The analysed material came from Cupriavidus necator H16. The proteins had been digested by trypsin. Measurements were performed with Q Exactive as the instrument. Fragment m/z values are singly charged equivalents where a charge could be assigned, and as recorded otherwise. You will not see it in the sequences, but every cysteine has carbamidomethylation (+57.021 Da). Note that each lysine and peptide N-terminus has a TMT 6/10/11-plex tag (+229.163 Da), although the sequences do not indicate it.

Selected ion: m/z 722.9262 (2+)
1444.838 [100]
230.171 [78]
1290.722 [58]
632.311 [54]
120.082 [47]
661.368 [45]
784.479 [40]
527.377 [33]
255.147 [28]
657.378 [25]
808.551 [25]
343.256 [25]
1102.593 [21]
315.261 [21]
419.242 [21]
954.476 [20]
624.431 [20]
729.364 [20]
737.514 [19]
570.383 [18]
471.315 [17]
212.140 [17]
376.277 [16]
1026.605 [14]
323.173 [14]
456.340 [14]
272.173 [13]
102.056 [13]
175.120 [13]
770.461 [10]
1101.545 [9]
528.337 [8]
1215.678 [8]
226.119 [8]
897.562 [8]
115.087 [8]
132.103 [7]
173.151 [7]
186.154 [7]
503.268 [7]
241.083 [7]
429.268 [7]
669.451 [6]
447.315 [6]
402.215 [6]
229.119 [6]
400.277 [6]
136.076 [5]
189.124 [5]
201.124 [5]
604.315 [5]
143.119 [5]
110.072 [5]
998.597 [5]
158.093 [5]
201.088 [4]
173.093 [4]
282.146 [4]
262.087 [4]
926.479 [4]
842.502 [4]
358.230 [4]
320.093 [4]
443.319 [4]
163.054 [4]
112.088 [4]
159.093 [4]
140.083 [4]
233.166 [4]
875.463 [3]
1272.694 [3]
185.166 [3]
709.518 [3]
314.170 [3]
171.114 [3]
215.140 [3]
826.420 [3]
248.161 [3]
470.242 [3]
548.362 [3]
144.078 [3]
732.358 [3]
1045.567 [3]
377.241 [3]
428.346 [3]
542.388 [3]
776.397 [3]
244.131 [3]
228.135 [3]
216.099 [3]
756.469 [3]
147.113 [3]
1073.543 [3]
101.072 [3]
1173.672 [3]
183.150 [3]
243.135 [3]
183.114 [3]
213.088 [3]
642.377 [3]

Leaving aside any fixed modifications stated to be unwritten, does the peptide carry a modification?
No modification to report.

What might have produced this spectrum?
{"IGAVVDIEFPR": "fairly high"}

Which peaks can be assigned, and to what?
102.056 = immonium E, 112.088 = immonium R-NH3, 120.082 = immonium F, 158.093 = y1-NH3, 175.120 = y1, 228.135 = internal GAV, 230.171 = whole tag, 255.147 = y2-NH3, 272.173 = y2, 314.170 = internal VVD, 315.261 = a1, 343.256 = b1, 400.277 = b2, 402.215 = y3-NH3, 419.242 = y3, 443.319 = a3, 471.315 = b3, 542.388 = a4, 570.383 = b4, 661.368 = y5, 669.451 = b5, 776.397 = y6, 784.479 = b6, 875.463 = y7, 897.562 = b7, 1026.605 = b8, 1045.567 = y9, 1102.593 = y10, 1173.672 = b9, 1444.838 = precursor

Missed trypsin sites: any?
None were missed.

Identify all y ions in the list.
y1, y2, y3, y5, y6, y7, y9 and y10.

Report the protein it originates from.
ATP synthase subunit beta (atpD, Q0K5M7), residues 10 to 20.